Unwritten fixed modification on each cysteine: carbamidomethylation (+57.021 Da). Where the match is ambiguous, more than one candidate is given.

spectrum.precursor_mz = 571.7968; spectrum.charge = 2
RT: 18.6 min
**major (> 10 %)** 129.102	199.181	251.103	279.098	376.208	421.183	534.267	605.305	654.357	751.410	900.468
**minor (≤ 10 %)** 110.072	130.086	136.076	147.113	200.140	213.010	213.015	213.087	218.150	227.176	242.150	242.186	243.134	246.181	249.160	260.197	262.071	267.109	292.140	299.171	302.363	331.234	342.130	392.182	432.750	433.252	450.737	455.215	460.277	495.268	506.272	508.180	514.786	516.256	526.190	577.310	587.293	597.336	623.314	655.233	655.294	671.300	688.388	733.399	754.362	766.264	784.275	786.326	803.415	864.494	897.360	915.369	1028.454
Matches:
1. DYLPGHELAK | near certain
Modifications: none
Elemental formula: C52H79N13O16
Calculated mass: 1141.5768 Da
Precursor error: +2.0 ppm
Intensity explained: 78%
Neutral mass: 1141.579 Da
Order not shown by the fragments: D1-Y2
Labelled peaks: y7 at 751.41, a2 at 251.10, b2 at 279.10, y1-H2O at 129.10, y7²⁺ at 376.21, int(PGHELA) at 605.31, int(PGHEL) at 534.27, int(PGHE) at 421.18, y6 at 654.36, y8 at 864.49, y1 at 147.11, imm(Y) at 136.08, y5 at 597.34, y1-NH3 at 130.09, y7-H2O at 733.40, y4 at 460.28, imm(H) at 110.07, b3 at 392.18, int(PGH) at 292.14, y3 at 331.23, y2 at 218.15, int(HE) at 267.11, y5²⁺ at 299.17, int(EL) at 243.13, y8²⁺ at 432.75, y2-H2O at 200.14

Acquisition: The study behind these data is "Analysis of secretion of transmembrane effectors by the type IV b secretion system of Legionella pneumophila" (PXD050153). The sample comes from Legionella pneumophila. Sucrose gradient membrane fractionation into 12 fractions, optional 8 M urea extraction, SDS-PAGE, in-gel trypsin/chymotrypsin digestion; Easy-nLC 1200 reversed phase 57 or 87 min gradient, Q Exactive HF data-dependent HCD. The digestion used trypsin. Precursor fragmentation: HCD.